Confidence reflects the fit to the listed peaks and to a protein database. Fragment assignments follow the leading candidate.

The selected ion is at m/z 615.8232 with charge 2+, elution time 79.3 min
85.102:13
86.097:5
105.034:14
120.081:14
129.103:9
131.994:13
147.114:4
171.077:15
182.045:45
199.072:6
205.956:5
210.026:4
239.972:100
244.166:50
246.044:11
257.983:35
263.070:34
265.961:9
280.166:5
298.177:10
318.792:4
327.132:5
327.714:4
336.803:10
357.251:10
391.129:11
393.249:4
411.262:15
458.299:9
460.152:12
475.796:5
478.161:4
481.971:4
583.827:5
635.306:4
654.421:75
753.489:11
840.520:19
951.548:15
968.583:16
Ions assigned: {"y6": 654.421, "y2": 244.166, "b2": 263.070, "y8": 840.520, "y9": 968.583, "internal-PVTL": 411.262, "y9-NH3": 951.548, "b4-H2O": 460.152, "y7": 753.489, "b3": 391.129, "y3": 357.251, "internal-PVT": 298.177, "y4": 458.299, "y1-H2O": 129.103, "b2-CH4SO": 199.072, "b3-CH4SO": 327.132, "immonium L/I": 86.097, "precursor-CH4SO++": 583.827, "internal-PVT-H2O": 280.166, "y1": 147.114, "b4": 478.161, "y6++": 327.714}
Sequence: DM(+15.99)QSVPVTLPK
Conf.: very high
Modified residues: oxidation on M2
Calculated mass: 1229.6326 Da
Precursor mass error: -0.6 ppm
Intensity explained: 52%
Bonds covered: 8 of 10
Protein: 40S ribosomal protein S4 (Tc00.1047053509683.117, Q4D5P4)
Protein positions: 228-238
Organism: Trypanosoma cruzi
Neutral mass: 1229.632 Da

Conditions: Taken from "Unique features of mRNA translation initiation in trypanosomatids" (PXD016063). Species listed for the study: Leishmania tarentolae and Trypanosoma cruzi strain CL Brener. The proteins were cleaved with trypsin. Spectrometer: Q Exactive.